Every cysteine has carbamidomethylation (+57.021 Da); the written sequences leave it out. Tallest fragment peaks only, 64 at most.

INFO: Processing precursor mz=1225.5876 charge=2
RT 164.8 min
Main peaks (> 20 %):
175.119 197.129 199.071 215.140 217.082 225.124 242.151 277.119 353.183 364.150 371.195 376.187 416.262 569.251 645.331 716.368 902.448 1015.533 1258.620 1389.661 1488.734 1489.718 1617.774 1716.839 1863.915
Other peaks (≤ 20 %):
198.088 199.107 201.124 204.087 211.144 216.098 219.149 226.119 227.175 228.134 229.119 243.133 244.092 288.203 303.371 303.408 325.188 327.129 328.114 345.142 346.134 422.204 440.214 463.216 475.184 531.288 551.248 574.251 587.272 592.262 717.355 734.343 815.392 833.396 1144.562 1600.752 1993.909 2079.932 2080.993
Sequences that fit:
#1 ELQSEFVEVMNEIWANDQIR (very strong)
PTMs: none; Theoretical neutral mass: 2449.1584 Da; Bonds covered: 17 of 19; Measured neutral mass: 2449.161 Da; Residues the ladder does not order: E1-L2, S4-E5
Fragment assignments:
175.119 y1
288.203 y2
416.262 y3
531.288 y4
645.331 y5
716.368 y6
902.448 y7
1015.533 y8
1144.562 y9
1258.620 y10
1389.661 y11
1488.734 y12
1617.774 y13
1716.839 y14
1863.915 y15
243.133 b2
371.195 b3
587.272 b5
734.343 b6
833.396 b7
1600.752 y13-NH3
225.124 b2-H2O
353.183 b3-H2O
440.214 b4-H2O
569.251 b5-H2O
815.392 b7-H2O
215.140 a2
198.088 internal QS-H2O
199.071 internal SE-H2O
201.124 internal VE-CO
216.098 internal QS
217.082 internal SE
229.119 internal VE
242.151 internal LQ
244.092 internal NE
277.119 internal EF
327.129 internal QSE-H2O
345.142 internal QSE
364.150 internal SEF
376.187 internal EFV
463.216 internal SEFV

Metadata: The analysed material came from Felis catus. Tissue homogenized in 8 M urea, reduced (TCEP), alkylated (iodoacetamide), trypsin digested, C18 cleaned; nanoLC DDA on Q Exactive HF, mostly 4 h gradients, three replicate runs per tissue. Conditions of this sample: material: brain tissue; health: healthy. Protein digestion was performed with trypsin. Spectra were acquired by HCD fragmentation; the instrument was Q Exactive HF.